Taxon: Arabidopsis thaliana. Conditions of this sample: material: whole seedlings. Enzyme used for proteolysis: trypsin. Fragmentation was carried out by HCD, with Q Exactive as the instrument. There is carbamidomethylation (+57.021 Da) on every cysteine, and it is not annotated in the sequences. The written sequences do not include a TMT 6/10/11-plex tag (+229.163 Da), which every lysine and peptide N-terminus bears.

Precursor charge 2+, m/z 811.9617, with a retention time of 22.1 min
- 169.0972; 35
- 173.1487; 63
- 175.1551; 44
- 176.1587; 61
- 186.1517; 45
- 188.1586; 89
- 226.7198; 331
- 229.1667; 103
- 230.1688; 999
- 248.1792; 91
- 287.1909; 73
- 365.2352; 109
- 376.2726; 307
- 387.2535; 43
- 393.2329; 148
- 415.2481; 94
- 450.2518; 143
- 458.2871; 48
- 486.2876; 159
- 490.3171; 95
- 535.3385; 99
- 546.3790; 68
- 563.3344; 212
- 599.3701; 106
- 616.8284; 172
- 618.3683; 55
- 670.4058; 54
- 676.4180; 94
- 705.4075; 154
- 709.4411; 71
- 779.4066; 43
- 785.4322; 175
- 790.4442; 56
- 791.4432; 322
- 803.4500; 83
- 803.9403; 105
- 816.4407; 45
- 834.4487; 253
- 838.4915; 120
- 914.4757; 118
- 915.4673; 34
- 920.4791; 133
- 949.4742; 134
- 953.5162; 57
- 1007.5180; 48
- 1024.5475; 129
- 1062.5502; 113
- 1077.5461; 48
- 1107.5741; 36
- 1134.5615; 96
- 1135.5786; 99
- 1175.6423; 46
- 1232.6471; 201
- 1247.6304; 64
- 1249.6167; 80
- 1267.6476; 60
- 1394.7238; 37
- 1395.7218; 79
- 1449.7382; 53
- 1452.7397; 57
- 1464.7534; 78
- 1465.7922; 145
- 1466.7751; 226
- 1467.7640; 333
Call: GQALADEYGIK, very high
Mods: only the fixed ones; Formula: C67[13C]8H121N15[15N]2O22; Precursor mass error: +0.4 ppm; Intensity explained: 39%; Bonds covered: 10 of 10; Neutral mass: 1621.909 Da; Order taken from the database: none
Peak labels:
y1	376.2726
y3	546.3790
y4	709.4411
y5	838.4915
y6	953.5162
y7	1024.5475
b1	287.1909
b2	415.2481
b3	486.2876
b4	599.3701
b5	670.4058
b6	785.4322
b7	914.4757
b8	1077.5461
b9	1134.5615
b10	1247.6304
y7-NH3	1007.5180
a2	387.2535
a3	458.2871
p-NH3++	803.4500
tag ion	230.1688
p-NH3++ isotope	803.9403
b7 isotope	915.4673
Probably co-isolated: YGLLDESQNK, 2+, precursor 812.95. Ions: b2 450.2518, y2 490.3171, b3 563.3344, y3 618.3683, b4 676.4180, y4 705.4075, b5 791.4432, y5 834.4487, b6 920.4791, y6 949.4742, y7 1062.5502, b8 1135.5786, y8 1175.6423, b9 1249.6167